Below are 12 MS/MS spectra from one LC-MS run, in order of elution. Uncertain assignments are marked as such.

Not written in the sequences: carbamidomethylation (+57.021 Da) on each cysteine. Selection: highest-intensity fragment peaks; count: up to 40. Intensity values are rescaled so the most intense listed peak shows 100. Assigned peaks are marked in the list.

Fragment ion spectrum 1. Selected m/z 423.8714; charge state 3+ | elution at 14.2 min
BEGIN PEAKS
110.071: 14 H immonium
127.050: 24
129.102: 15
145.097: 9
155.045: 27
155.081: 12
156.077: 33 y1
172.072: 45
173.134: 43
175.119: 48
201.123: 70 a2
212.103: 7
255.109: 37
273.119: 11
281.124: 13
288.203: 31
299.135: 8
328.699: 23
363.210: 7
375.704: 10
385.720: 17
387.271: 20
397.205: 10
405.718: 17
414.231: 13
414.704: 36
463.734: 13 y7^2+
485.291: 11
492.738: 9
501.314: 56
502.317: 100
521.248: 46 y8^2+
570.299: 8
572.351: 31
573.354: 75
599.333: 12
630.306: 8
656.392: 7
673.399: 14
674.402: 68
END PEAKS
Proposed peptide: DLDRPGSK(gg)MH - 0.60

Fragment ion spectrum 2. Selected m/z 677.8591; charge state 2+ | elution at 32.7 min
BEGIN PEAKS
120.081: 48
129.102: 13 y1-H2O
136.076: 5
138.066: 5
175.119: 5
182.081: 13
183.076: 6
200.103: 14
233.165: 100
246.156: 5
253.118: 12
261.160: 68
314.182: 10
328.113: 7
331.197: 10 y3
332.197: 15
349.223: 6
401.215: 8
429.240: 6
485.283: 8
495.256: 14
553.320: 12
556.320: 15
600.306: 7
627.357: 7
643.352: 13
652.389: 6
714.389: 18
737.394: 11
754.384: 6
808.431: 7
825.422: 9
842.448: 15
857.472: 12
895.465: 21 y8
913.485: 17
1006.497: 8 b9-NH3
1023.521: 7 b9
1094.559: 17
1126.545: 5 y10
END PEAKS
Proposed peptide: KVACIGAWHPSK with an M+1 precursor - 0.55

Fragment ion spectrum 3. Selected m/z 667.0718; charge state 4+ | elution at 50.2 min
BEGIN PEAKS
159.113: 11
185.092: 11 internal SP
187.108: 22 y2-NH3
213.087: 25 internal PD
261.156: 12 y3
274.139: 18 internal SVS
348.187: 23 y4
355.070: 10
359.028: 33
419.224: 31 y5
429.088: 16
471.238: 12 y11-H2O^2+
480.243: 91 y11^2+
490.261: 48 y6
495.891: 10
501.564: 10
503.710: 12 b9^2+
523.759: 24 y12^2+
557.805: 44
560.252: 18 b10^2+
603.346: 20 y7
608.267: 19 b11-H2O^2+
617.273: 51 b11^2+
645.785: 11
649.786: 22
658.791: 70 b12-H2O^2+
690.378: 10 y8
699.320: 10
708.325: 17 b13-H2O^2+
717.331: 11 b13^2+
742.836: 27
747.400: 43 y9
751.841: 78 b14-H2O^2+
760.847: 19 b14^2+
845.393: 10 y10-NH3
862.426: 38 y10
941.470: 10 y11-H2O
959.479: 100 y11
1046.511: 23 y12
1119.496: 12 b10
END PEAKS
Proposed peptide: TN(deam)HHGHTGYINTVSVSPDGSLAASGGK - 0.85
Modifications: deamidation on N2 | Formula: C112H173N35O41 | Precursor error: +2.0 ppm

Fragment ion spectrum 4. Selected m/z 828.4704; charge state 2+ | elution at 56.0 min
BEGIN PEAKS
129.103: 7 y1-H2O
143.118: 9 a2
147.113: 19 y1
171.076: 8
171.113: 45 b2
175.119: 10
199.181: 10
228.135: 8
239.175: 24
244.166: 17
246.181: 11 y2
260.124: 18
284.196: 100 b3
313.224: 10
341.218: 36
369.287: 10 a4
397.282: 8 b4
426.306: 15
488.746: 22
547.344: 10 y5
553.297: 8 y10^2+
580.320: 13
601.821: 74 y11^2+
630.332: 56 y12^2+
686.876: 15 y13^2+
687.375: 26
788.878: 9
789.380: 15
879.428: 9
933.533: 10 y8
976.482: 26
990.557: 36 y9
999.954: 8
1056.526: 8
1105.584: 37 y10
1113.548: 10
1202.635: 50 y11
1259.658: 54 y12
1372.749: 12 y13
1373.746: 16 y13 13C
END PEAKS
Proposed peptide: VAILGPN(deam)GSGK(gg)STLVK - 0.90
Modifications: deamidation on N7 and a diglycine remnant of ubiquitin on K11 | Formula: C72H126N20O24 | Precursor error: +0.5 ppm

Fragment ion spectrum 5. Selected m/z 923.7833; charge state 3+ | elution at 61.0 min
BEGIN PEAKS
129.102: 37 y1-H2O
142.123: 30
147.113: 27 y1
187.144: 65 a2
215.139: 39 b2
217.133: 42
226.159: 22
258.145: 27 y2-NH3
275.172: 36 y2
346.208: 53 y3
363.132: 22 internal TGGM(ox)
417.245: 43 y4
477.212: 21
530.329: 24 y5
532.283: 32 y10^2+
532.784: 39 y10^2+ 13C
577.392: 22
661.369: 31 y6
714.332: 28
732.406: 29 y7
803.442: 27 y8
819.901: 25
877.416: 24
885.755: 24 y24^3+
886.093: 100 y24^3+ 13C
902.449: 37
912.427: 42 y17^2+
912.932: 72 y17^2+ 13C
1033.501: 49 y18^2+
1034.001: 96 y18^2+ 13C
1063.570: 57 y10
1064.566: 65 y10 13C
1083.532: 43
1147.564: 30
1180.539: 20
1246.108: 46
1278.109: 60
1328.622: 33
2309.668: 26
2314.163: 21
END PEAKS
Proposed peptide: ITGGM(ox)QVK(gg)ADRDESSPYAAMLAAQK with an M+1 precursor - 0.70 or ITGGM(ox)Q(deam)VK(gg)ADRDESSPYAAMLAAQK - 0.30
Either deamidation, or the instrument picked a heavier isotope.

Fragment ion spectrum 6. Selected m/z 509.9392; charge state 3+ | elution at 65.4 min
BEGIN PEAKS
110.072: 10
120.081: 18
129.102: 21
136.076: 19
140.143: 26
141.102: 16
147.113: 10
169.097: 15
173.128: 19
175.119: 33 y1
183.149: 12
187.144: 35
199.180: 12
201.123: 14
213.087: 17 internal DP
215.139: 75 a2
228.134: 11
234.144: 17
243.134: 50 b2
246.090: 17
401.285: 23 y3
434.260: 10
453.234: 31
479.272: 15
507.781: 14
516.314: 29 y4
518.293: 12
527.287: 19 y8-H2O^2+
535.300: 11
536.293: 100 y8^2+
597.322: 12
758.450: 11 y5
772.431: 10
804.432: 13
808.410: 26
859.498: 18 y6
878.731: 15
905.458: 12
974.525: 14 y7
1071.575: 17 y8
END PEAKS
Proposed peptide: LEVDPDTK(gg)DLLR - 0.99
Modifications: a diglycine remnant of ubiquitin on K8 | Formula: C65H110N18O24 | Precursor error: +1.1 ppm | Termini: one end was not made by the enzyme

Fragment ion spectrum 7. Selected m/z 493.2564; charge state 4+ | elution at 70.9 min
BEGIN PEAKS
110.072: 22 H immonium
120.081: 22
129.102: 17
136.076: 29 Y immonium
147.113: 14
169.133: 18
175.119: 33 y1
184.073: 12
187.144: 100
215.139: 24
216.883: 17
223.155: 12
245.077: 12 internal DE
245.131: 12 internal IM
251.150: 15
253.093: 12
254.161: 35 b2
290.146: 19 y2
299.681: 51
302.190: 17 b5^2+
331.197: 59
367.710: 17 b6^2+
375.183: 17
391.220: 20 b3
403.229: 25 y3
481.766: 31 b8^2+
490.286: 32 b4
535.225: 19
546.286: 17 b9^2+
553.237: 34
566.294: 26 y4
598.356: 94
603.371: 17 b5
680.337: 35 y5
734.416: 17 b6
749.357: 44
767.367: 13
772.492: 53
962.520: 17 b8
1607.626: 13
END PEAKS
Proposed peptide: RPHVIMLDEPTNYLDR with an M+1 precursor - 0.99
Modifications: none | Formula: C86H137N25O26S

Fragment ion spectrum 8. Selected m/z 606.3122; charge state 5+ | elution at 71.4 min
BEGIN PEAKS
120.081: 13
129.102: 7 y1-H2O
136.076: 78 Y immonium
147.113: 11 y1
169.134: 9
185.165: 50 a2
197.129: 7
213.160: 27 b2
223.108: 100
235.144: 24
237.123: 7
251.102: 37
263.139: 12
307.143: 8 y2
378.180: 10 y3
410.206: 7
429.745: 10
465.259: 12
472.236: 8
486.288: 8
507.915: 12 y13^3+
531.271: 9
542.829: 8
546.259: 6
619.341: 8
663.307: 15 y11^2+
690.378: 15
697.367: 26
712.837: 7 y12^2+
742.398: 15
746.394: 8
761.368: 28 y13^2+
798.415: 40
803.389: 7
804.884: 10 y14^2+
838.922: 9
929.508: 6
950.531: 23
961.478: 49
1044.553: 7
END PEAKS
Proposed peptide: VIVLNHPGQIGAGYSPVLDCHTAHIACK - 0.90
Modifications: only the fixed ones | Formula: C133H211N39O38S2 | Precursor error: +0.9 ppm | Termini: one end was not made by the enzyme

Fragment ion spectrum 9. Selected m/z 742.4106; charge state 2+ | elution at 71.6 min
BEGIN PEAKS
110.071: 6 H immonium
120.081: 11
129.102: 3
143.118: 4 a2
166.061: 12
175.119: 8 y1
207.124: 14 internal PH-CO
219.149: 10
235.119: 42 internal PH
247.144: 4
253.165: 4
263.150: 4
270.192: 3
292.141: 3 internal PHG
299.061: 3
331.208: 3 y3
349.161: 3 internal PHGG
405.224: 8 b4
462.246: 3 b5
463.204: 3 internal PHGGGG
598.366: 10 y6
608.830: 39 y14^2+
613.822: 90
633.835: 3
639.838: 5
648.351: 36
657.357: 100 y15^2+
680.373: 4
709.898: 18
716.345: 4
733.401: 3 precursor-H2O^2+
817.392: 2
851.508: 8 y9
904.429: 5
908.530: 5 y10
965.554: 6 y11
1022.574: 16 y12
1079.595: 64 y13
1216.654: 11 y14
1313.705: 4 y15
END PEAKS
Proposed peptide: GIPHGGGGPGVGPIGVR - 0.99
Modifications: none | Formula: C65H106N22O18 | Precursor error: +0.7 ppm | Termini: one end was not made by the enzyme

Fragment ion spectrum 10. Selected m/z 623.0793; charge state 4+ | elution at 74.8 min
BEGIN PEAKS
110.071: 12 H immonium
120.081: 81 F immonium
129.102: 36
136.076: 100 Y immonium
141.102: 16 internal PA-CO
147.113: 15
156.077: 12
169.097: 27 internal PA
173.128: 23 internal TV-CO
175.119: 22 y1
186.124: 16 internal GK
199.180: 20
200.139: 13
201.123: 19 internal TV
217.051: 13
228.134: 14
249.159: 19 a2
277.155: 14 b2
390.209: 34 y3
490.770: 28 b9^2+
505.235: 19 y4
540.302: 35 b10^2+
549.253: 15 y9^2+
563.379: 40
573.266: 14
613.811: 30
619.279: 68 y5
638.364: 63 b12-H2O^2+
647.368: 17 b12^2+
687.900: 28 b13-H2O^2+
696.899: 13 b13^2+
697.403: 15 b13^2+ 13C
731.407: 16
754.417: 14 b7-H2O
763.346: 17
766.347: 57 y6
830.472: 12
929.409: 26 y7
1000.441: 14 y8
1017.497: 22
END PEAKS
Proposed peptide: YLGKPVNHAVITVPAYFNDSQR - 0.99
Modifications: none | Formula: C114H173N31O32 | Precursor error: +0.7 ppm | Termini: one end was not made by the enzyme

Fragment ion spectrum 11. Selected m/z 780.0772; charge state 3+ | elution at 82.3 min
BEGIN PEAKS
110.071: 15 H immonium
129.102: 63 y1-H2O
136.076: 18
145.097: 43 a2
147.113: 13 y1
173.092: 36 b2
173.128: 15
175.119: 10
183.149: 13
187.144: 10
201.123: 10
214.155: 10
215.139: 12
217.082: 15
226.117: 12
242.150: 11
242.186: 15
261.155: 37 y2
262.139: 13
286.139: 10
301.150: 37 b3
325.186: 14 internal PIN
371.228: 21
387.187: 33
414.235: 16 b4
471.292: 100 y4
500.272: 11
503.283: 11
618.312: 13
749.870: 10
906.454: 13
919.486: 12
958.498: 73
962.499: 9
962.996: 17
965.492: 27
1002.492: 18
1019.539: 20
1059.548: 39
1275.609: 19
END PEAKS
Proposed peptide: TAQLLEALHASTADETNVPINK with an M+2 precursor - 0.90
Modifications: none | Formula: C100H166N28O36

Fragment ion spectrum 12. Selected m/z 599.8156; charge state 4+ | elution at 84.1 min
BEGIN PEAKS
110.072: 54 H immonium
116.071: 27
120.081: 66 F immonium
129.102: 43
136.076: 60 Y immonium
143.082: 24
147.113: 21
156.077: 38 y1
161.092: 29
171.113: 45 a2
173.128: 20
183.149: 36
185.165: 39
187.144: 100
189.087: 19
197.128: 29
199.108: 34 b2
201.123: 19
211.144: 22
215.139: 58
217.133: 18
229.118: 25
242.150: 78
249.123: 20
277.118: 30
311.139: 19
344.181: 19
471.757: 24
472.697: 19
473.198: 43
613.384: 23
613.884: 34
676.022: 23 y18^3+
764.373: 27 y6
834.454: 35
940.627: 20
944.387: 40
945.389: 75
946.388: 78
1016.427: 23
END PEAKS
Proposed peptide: TPTAPFAAIAHESKPIYGIQFH - 0.45

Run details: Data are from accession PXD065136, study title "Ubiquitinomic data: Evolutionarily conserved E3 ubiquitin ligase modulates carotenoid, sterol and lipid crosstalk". Material from Phaffia rhodozyma was analysed. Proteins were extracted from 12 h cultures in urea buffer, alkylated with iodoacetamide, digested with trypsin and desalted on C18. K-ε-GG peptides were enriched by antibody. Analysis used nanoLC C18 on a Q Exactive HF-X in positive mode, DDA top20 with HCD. Proteolysis: trypsin. Tandem mass spectra were obtained on Q Exactive HF-X by means of HCD fragmentation.